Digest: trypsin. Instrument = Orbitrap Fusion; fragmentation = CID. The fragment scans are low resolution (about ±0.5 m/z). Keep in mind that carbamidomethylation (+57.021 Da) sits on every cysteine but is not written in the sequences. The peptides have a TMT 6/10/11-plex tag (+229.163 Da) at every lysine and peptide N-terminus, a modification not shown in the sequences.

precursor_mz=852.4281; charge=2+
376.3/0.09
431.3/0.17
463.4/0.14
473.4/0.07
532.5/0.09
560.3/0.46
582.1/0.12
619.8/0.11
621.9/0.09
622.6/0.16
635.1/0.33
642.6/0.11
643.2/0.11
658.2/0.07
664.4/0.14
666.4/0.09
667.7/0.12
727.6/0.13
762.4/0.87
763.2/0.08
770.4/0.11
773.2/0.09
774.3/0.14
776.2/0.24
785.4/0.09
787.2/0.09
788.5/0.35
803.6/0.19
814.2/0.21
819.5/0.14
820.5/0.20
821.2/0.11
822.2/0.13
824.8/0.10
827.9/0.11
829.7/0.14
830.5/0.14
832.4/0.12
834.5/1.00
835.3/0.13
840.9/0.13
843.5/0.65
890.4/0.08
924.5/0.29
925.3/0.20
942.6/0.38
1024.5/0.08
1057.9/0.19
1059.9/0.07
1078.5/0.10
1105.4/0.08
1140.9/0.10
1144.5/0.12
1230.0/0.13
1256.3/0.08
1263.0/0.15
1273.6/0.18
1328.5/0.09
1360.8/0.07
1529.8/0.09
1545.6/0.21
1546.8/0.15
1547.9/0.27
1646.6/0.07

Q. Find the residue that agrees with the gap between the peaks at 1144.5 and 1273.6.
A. Taking the difference yields 129.1, in agreement with glutamate (E), residue mass 129.0.

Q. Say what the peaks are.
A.
- 376.3: y1 +K
- 463.4: y2 +S
- 942.6: y6
- 1144.5: y8 +SD
- 1273.6: y9 +E
- 1360.8: y10 +S
- 431.3: b2 +NS
- 560.3: b3 +E
- 762.4: b5 +SD
- 890.4: b6 +Q
- 1078.5: b8 +ST
- 1328.5: b10 +YS
- 532.5: a3
- 843.5: p-H2O²⁺
- 763.2: b5 iso1

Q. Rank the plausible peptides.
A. NSESDQSTYSK, very high, 99%

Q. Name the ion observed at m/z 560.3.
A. Peak m/z 560.3 -> b3: the first 3 residues (NSE), charge 1+.